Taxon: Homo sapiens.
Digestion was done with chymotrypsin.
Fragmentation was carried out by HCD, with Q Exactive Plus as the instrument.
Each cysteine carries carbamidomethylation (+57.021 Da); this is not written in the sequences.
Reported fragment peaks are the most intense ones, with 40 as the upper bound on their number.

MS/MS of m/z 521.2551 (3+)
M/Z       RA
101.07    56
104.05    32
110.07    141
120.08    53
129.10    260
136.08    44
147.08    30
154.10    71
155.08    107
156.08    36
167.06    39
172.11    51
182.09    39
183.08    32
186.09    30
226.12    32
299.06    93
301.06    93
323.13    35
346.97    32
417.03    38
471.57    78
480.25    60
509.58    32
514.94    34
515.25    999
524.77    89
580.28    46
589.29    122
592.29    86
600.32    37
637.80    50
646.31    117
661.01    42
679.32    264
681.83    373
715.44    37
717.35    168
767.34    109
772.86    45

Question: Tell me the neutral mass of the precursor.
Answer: 1560.743 Da; that is (m/z − 1.00728) times 3.

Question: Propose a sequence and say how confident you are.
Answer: QAANERNVSTRQGM
Confidence: high, 99%

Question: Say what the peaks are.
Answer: 101.07: a1; 104.05: imm M; 172.11: a2; 182.09: b2-18; 183.08: b2-17; 186.09: int(AN); 515.25: p-18^3; 524.77: y9^2; 580.28: y10-18^2; 589.29: y10^2; 592.29: y5; 637.80: y11-17^2; 646.31: y11^2; 679.32: y6; 681.83: y12^2; 717.35: y13^2; 767.34: b7-17